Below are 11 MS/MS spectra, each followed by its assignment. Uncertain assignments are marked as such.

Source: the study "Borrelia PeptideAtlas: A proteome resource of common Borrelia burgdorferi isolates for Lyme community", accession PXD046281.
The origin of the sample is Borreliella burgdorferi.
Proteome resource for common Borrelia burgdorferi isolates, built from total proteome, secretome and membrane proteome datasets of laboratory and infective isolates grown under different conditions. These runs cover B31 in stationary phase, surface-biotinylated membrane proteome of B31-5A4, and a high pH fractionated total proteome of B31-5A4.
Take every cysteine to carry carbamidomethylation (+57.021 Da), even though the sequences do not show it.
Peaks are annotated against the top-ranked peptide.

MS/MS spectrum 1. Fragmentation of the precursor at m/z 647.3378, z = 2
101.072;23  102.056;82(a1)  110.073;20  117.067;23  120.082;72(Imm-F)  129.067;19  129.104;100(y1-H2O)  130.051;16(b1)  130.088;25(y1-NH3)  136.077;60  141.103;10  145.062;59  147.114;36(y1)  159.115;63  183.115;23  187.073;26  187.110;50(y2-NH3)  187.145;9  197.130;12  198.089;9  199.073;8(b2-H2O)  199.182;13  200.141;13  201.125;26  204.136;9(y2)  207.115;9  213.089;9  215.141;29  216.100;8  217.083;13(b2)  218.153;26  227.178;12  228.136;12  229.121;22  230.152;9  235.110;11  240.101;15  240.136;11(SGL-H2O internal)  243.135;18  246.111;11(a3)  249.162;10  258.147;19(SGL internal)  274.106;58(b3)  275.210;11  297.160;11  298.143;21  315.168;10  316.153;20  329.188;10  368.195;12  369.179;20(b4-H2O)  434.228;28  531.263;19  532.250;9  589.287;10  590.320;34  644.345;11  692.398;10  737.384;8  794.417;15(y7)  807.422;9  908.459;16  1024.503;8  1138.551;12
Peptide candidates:
1. [+42.0106]-SSGLLLFTNDGK, 99%
PTMs: acetylation on the N-terminus
Mass error: -0.1 ppm
Bonds covered: 6 of 11
Stretches of unproven order: L6-D10

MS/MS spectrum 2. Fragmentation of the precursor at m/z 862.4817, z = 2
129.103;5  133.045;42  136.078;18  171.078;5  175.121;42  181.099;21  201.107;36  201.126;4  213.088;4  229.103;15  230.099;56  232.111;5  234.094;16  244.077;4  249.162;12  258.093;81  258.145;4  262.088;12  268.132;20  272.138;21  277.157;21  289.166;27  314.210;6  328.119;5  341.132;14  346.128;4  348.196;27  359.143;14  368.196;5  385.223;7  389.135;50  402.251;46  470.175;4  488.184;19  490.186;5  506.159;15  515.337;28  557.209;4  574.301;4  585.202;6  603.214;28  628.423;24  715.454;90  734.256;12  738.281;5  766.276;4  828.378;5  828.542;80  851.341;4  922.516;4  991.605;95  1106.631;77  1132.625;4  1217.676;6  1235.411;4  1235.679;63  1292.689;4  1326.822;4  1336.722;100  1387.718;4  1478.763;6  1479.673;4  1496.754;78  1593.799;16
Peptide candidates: unidentified

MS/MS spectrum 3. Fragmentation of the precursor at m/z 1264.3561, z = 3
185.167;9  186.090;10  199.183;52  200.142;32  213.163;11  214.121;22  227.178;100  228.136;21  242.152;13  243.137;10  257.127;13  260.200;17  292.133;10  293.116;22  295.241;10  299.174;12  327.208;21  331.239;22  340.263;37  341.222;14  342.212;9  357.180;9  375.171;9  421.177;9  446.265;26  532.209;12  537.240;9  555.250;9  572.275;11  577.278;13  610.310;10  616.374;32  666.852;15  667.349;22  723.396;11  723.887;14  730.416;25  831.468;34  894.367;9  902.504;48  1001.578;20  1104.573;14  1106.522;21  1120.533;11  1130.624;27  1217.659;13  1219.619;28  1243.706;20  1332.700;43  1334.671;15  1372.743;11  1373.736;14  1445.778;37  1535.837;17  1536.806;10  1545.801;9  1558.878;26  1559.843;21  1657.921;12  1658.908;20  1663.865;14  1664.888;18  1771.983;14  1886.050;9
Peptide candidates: unassigned

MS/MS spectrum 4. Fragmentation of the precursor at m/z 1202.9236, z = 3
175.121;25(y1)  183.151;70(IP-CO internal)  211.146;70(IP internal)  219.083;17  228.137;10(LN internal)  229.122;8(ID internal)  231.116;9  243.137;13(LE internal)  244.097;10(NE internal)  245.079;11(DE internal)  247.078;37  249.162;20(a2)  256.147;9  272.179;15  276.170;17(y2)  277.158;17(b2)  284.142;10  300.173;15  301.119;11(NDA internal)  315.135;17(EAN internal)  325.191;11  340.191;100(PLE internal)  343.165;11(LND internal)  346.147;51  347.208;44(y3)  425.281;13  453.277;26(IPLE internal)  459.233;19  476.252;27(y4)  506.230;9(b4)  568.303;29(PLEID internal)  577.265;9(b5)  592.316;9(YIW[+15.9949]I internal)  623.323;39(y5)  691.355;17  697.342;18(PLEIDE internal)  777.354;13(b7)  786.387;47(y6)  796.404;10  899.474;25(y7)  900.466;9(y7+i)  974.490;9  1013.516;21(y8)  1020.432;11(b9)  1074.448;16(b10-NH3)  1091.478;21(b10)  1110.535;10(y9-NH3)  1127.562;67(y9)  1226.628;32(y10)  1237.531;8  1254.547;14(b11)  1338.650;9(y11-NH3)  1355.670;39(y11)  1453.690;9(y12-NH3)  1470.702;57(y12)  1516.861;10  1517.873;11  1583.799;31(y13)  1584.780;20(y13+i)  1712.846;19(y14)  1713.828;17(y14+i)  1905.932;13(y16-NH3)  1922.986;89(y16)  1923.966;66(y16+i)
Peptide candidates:
1. YLNDAEANEAYIW[+15.9949]IPLEIDEVNNLYFEATR as its M+2 isotope, 99%
PTMs: oxidation on W13
Bonds covered: 22 of 29
Stretches of unproven order: Y1-L2, N3-D4, E6-A7, N8-E9, I12-I14, P15-L16

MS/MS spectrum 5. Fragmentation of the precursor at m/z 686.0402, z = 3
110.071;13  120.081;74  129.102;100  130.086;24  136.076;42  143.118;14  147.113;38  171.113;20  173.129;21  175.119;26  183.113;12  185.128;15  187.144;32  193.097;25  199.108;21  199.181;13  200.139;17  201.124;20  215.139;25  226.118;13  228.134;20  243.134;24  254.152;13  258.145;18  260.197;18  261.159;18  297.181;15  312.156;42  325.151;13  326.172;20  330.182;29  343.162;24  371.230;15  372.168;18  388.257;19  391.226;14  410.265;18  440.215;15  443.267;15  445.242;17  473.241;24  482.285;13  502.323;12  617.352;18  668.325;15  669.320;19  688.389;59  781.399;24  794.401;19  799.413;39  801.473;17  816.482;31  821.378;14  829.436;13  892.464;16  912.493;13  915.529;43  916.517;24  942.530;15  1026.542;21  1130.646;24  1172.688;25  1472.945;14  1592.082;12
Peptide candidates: unassigned

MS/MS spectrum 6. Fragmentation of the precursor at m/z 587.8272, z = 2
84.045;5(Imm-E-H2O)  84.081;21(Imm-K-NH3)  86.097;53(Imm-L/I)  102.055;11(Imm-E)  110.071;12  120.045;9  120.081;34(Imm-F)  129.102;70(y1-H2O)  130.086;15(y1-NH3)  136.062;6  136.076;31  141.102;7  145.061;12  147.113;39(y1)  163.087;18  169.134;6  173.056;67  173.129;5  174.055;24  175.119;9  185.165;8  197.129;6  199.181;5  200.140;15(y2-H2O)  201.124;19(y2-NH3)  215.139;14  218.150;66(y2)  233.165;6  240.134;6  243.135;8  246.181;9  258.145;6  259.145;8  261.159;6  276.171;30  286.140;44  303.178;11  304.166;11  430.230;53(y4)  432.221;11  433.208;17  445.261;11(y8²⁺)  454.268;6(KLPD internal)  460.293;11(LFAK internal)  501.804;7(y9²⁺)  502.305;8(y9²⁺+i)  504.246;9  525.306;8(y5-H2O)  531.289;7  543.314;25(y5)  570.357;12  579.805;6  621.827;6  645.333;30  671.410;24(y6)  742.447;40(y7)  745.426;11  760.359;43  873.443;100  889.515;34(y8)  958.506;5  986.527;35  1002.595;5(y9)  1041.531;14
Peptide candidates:
1. [+42.0106]-ELFAKLPDAK as its M+1 isotope, 90%
PTMs: acetylation on the N-terminus
Bonds covered: 8 of 9
Stretches of unproven order: P7-D8

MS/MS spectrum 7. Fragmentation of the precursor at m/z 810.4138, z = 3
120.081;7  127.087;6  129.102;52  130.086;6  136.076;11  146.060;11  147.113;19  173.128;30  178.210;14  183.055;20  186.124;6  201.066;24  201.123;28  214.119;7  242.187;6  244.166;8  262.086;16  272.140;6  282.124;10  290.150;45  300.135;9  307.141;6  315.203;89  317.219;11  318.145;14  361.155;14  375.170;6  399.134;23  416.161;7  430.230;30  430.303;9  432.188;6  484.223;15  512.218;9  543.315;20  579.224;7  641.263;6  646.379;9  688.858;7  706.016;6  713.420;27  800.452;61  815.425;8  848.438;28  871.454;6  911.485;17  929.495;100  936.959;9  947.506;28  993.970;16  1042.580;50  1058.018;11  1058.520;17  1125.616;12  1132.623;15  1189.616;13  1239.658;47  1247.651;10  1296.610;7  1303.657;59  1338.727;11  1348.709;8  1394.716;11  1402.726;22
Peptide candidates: unknown

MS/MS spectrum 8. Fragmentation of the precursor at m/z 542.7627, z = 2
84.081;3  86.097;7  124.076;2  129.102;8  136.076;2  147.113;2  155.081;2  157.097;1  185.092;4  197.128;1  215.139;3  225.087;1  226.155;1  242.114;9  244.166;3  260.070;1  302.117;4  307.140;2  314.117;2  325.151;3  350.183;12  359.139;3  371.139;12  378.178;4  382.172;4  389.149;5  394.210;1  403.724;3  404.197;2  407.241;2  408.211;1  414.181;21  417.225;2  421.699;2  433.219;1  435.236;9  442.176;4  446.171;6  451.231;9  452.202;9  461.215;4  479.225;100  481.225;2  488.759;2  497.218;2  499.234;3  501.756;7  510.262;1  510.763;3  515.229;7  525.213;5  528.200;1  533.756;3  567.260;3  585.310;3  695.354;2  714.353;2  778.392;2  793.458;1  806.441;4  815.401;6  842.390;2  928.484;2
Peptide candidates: unknown

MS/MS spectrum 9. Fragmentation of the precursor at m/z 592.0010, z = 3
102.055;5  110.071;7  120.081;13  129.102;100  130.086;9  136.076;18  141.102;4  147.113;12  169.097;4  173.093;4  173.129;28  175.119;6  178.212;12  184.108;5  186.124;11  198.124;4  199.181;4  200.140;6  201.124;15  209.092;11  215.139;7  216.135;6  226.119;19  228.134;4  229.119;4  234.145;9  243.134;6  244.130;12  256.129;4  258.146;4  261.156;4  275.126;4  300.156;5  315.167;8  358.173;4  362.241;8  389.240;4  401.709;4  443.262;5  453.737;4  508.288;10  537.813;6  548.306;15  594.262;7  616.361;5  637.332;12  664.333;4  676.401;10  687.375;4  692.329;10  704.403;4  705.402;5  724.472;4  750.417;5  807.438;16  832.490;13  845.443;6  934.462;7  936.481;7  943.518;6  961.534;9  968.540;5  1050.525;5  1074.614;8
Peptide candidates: no peptide assigned

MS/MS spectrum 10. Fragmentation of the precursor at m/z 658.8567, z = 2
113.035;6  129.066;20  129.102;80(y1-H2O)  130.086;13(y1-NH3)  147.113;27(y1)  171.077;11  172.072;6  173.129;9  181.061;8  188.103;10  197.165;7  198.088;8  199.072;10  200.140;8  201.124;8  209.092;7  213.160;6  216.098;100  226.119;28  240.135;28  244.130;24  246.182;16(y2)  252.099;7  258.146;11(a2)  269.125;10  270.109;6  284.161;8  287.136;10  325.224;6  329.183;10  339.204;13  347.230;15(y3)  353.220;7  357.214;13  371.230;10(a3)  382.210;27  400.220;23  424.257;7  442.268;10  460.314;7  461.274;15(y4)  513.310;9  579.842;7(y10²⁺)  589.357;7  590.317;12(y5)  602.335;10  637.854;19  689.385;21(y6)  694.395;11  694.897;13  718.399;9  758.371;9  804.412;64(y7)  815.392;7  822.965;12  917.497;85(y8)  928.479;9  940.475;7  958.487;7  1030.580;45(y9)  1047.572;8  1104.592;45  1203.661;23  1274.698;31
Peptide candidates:
1. [+42.0106]-DKLIDVENTVK as its M+1 isotope, 90%
PTMs: acetylation on the N-terminus
Bonds covered: 10 of 10
Stretches of unproven order: none

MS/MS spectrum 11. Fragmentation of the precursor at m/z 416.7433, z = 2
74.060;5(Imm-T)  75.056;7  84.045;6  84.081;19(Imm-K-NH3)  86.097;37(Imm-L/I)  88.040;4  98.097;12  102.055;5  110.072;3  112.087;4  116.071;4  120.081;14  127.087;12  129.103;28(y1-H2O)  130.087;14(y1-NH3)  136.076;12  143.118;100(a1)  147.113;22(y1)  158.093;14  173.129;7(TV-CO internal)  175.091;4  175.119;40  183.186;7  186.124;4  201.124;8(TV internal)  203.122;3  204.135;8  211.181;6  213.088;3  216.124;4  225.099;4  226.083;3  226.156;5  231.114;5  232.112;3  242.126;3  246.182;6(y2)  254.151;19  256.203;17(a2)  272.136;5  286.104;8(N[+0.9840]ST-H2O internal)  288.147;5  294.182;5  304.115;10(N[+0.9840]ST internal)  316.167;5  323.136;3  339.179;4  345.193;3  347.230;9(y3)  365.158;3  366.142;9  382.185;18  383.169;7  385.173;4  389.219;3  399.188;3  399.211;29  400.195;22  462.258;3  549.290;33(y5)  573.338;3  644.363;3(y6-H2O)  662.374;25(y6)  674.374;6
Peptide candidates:
1. [+42.0106]-KIN[+0.9840]STVK, 99%
PTMs: acetylation on the N-terminus and deamidation on N3
Mass error: +2.2 ppm
Bonds covered: 5 of 6
Stretches of unproven order: N3-S4